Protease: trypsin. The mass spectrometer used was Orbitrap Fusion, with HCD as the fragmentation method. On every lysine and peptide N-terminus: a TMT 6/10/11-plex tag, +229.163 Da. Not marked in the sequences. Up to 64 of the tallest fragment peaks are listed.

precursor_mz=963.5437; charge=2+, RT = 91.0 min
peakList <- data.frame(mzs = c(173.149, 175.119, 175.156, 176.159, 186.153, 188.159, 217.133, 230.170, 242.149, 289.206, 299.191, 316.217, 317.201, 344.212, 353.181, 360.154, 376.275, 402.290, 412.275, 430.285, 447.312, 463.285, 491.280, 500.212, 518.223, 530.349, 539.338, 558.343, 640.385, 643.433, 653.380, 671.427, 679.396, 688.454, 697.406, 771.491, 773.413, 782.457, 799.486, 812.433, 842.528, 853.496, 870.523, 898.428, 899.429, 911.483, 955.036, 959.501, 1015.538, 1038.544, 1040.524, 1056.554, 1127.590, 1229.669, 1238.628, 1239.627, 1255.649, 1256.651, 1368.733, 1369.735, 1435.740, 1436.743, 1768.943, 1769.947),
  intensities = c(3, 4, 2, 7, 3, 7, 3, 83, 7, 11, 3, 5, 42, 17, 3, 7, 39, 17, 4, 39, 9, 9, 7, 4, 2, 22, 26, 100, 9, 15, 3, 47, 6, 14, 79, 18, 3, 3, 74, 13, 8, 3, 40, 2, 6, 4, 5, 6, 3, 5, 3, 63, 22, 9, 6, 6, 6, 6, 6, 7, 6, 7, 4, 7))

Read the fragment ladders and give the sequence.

The precursor at m/z 963.5437 with charge 2+ has a neutral mass of 1925.073 Da.

From the C-terminus, the y series, with water plus one proton (19.018) as its origin:
y1 376.275: +357.257 = K(+229.16)
y2 539.338: +163.063 = Y
y3 640.385: +101.047 = T
y4 697.406: +57.021 = G
y5 812.433: +115.027 = D
y6 959.501: +147.068 = F
y7 1056.554: +97.053 = P
y8 1127.590: +71.036 = A
y9 1255.649: +128.059 = Q
y10 1368.733: +113.084 = L/I
What remains between the final y ion and the whole peptide (MH+)? 557.35 = residues left unassigned

b ladder (N-terminus first), start = proton (1.007):
b1 317.201: +316.194 = S with the terminal +229.16
b2 430.285: +113.084 = L/I
b3 558.343: +128.058 = Q
b4 671.427: +113.084 = L/I
b5 799.486: +128.059 = Q
b6 870.523: +71.037 = A
b? 1229.669: +359.146 = residues left unassigned

Result: SLQLQAPFDGTYK, 1925.066 Da (calculated). The mass differences alone cannot distinguish L from I.

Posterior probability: 99%
Marked peaks:
558.343 b3
230.170 whole tag
697.406 y4
799.486 b5
1056.554 y7
671.427 b4
317.201 b1
870.523 b6
430.285 b2
376.275 y1
539.338 y2
530.349 a3
1127.590 y8
771.491 a5
402.290 a2
643.433 a4
812.433 y5
289.206 a1
1229.669 b9
640.385 y3
842.528 a6
242.149 LQ internal
360.154 PFD internal
1369.735 b11-H2O
959.501 y6
1239.627 y9-NH3 M+1
1256.651 y9 M+1
1238.628 y9-NH3
679.396 y4-H2O
1255.649 y9
1368.733 y10
1038.544 y7-H2O
412.275 b2-H2O
782.457 b5-NH3
853.496 b6-NH3
518.223 PFDGT internal